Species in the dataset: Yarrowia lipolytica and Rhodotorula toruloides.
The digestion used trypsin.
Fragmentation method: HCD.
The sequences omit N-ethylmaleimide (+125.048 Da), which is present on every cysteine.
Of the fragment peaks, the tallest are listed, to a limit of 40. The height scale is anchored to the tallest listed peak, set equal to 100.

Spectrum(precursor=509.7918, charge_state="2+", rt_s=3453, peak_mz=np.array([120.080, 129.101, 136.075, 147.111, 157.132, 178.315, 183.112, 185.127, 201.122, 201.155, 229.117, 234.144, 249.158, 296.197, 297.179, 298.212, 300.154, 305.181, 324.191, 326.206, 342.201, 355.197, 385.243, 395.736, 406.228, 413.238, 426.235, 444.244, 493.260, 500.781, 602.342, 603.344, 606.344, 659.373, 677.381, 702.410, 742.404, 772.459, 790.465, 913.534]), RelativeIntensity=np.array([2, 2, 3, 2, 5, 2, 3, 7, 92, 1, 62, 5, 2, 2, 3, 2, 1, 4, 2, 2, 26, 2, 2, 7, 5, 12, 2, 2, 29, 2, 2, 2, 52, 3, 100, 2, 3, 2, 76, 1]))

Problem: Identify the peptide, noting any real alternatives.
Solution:
1) DLLALSTASK 99%

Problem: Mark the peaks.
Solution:
* 147.11 = y1
* 234.14 = y2
* 305.18 = y3
* 406.23 = y4
* 493.26 = y5
* 606.34 = y6
* 677.38 = y7
* 790.47 = y8
* 395.74 = y8(2+)
* 229.12 = b2
* 342.20 = b3
* 413.24 = b4
* 129.10 = y1-H2O
* 659.37 = y7-H2O
* 772.46 = y8-H2O
* 324.19 = b3-H2O
* 201.12 = a2
* 385.24 = a4
* 500.78 = precursor-H2O(2+)
* 157.13 = internal-LA-CO
* 185.13 = internal-LA
* 298.21 = internal-LLA